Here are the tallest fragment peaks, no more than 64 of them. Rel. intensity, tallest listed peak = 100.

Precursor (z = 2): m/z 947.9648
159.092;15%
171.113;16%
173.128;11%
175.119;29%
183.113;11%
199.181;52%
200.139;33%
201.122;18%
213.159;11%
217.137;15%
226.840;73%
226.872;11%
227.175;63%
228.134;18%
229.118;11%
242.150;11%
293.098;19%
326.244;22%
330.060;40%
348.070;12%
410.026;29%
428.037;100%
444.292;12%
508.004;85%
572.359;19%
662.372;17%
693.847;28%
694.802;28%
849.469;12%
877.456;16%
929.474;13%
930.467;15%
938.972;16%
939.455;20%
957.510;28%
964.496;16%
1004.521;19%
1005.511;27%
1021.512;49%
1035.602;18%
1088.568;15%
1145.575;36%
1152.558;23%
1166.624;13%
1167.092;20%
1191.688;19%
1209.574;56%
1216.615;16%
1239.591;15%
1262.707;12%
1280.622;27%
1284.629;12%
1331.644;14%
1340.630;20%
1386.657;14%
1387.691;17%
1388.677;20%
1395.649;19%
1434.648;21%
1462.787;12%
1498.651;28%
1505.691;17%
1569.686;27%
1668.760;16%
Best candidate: IIVACDAGMGSSAM[+15.9949]GAGVLR - near certain
PTMs: oxidation on M14
Formula: C77H135N23O26S3
Precursor error: +2.1 ppm
Matched intensity: 43%
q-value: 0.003
Species: Escherichia coli
Order taken from the database: S12-M14, G15-A16, G17-L19
Marked peaks:
b2 227.175
y13 1209.574
a2 199.181
y11 1021.512
y13-CH4SO 1145.575
y1 175.119
y16 1498.651
y11-CH4SO 957.510
y14 1280.622
y17 1569.686
y12 1152.558
b3 326.244
y16-CH4SO 1434.648
precursor-NH3^2+ 939.455
y6 572.359
y15 1395.649
int. AGV 228.134
y17-CH4SO 1505.691
y10 964.496
precursor-H2O^2+ 938.972
y18 1668.760
y9 877.456
y14-CH4SO 1216.615
y15-CH4SO 1331.644
y4 444.292

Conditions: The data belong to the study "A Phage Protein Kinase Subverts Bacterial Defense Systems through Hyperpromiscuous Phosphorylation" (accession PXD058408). Sample origin: Escherichia coli. Protease for the digest: trypsin. How were the ions fragmented? By HCD.